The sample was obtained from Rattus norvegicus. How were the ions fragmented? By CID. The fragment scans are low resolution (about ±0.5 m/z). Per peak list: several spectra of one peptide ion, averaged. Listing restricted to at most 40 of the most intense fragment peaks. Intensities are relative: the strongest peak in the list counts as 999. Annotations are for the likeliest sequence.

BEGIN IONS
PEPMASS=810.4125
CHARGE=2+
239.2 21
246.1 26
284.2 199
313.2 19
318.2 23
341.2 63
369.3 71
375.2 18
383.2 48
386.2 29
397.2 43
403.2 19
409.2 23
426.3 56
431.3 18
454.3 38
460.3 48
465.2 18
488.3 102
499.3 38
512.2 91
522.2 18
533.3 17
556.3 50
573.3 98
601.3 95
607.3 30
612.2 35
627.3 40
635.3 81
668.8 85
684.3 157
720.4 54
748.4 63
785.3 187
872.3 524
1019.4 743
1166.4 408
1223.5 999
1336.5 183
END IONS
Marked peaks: 246.1 is y2, 284.2 is b3, 369.3 is a4, 383.2 is y3, 397.2 is b4, 426.3 is a5, 454.3 is b5, 512.2 is y4, 573.3 is a6, 601.3 is b6, 612.2 is y11^2, 627.3 is y5, 668.8 is y12^2, 684.3 is y6, 720.4 is a7, 748.4 is b7, 785.3 is y7, 872.3 is y8, 1019.4 is y9, 1166.4 is y10, 1223.5 is y11, 1336.5 is y12
Interpretation: LGILGFFSTGDEHAR
How sure: very strong
Calculated monoisotopic mass: 1618.8104 Da
Share of listed intensity explained: 87%
Backbone bonds with an ion: 11 of 14
Source protein: Pyrethroid hydrolase Ces2e (Ces2e, G3V7J5)
Protein's organism: Rattus norvegicus